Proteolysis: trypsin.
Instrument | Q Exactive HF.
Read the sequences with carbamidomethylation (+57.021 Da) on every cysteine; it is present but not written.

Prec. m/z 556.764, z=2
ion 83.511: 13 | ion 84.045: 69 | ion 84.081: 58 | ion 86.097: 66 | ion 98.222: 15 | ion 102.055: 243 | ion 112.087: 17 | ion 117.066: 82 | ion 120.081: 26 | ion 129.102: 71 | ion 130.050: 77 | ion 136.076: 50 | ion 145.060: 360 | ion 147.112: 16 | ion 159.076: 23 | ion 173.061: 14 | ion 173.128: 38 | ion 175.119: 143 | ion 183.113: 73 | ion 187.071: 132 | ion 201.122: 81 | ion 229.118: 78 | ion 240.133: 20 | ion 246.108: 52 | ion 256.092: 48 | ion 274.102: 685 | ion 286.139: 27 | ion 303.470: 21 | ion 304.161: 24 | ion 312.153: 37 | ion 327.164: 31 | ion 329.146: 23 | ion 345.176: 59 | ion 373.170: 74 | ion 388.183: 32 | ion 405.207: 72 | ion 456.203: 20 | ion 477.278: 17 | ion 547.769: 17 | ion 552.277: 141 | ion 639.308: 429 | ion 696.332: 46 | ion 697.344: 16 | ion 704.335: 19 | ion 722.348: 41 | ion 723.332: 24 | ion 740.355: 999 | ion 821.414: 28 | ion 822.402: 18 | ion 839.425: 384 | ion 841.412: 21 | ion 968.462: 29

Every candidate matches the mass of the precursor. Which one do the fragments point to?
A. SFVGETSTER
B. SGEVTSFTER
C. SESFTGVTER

Best fit: B

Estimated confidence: secure
Assignments: immonium E-H2O 84.05; immonium E 102.06; immonium R-NH3 112.09; a2 117.07; immonium F 120.08; b2 145.06; internal GE-CO 159.08; internal VT-CO 173.13; y1 175.12; internal VT-H2O 183.11; internal GE 187.07; internal VT 201.12; internal EV 229.12; a3 246.11; b3-H2O 256.09; b3 274.10; internal GEV 286.14; y2 304.16; a4 345.18; b4 373.17; y3-NH3 388.18; y3 405.21; b5-H2O 456.20; y4 552.28; y5 639.31; y6-H2O 722.35; y6-NH3 723.33; y6 740.36; y7-H2O 821.41; y7-NH3 822.40; y7 839.43; y8 968.46